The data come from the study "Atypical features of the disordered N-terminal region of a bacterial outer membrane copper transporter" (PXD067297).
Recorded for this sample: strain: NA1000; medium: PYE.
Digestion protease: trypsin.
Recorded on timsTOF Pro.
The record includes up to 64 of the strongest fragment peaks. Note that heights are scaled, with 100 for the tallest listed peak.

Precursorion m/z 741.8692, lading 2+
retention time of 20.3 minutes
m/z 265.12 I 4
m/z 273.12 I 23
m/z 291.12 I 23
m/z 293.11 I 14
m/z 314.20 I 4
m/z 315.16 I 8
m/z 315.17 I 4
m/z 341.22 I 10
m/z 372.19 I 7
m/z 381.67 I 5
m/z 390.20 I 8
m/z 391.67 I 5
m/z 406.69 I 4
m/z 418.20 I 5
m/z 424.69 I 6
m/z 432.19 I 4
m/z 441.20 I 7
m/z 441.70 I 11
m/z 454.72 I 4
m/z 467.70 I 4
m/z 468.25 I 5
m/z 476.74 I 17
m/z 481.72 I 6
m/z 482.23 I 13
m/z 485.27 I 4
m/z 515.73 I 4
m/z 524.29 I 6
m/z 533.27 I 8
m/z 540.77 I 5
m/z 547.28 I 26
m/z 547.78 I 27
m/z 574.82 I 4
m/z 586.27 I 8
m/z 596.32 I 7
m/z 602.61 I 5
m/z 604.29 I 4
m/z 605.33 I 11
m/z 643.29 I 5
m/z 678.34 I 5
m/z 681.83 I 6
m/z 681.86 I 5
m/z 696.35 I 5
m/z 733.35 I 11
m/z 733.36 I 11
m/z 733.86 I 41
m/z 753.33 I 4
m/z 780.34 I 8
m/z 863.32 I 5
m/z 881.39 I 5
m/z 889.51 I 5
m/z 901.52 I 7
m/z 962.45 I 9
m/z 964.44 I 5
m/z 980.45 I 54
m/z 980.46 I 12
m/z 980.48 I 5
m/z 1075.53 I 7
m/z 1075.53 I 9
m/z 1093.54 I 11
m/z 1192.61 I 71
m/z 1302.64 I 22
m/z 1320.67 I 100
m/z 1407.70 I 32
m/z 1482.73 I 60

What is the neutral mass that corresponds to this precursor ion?
Evaluating 2 × (m/z − 1.00728) gives 1481.724 Da.

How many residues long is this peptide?
14 amino acid residues.

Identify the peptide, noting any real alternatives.
EYVGHGHTVIVQSG [almost certain]

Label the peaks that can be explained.
a2 (265.12), y3-H2O (273.12), y3 (291.12), b2 (293.11), VQS internal (315.17), IVQ internal (341.22), y4-H2O (372.19), b7-H2O 2+ (381.67), y4 (390.20), b8-H2O 2+ (432.19), b8 2+ (441.20), b9-H2O 2+ (481.72), y5-H2O (485.27), b10 2+ (547.28), b10 2+ isotope (547.78), b5 (586.27), b6 (643.29), precursor-NH3 2+ (733.36), b7 (780.34), b8 (881.39), b9-H2O (962.45), b9 (980.46), b10-H2O (1075.53), b10 (1093.54), b11 (1192.61), b12-H2O (1302.64), b12 (1320.67), b13 (1407.70), precursor (1482.73)

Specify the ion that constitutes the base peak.
The signal at m/z 1320.67 corresponds to b12, namely the first 12 residues (EYVGHGHTVIVQ), charge 1+.

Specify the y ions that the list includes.
y3 and y4.

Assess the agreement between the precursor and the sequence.
Theoretical m/z 741.8704; mass error -1.6 ppm.